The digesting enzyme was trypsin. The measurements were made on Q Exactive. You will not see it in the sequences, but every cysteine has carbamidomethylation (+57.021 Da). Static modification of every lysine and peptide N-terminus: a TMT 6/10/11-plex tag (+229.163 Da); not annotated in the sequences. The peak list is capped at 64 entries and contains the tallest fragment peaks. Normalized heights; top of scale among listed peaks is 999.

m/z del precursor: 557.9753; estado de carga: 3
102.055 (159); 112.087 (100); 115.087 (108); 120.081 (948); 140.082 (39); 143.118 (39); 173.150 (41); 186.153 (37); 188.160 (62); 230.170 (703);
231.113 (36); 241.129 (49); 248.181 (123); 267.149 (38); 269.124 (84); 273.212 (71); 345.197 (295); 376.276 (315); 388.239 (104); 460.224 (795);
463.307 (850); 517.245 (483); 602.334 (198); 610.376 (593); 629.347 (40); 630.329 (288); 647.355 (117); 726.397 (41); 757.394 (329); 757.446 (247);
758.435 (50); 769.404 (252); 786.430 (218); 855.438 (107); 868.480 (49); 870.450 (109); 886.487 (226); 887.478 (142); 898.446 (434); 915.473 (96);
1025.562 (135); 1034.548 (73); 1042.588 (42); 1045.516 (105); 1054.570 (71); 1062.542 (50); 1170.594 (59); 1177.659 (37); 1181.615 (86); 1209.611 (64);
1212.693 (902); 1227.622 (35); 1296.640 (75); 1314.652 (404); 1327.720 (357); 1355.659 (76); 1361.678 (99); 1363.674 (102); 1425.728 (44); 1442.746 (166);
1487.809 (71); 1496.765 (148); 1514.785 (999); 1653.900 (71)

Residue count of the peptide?
A total of 10 residues.

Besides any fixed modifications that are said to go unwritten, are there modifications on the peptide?
No, nothing to report.

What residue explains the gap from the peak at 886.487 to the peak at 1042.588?
The difference is 156.101, which corresponds to arginine (R), residue mass 156.101.

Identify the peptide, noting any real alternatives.
1. DDGIREFFSK	0.99

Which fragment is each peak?
102.055 imm. E
112.087 imm. R-NH3
120.081 imm. F
230.170 cleaved tag
345.197 b1
376.276 y1
460.224 b2
463.307 y2
517.245 b3
602.334 a4
610.376 y3
630.329 b4
757.446 y4
758.435 a5
769.404 b5-NH3
786.430 b5
868.480 y5-H2O
886.487 y5
887.478 a6
898.446 b6-NH3
915.473 b6
1025.562 y6-NH3
1034.548 a7
1042.588 y6
1045.516 b7-NH3
1062.542 b7
1181.615 a8
1209.611 b8
1212.693 y8
1296.640 b9
1327.720 y9

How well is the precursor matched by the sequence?
m/z (calc) = 557.9751; error = +0.4 ppm.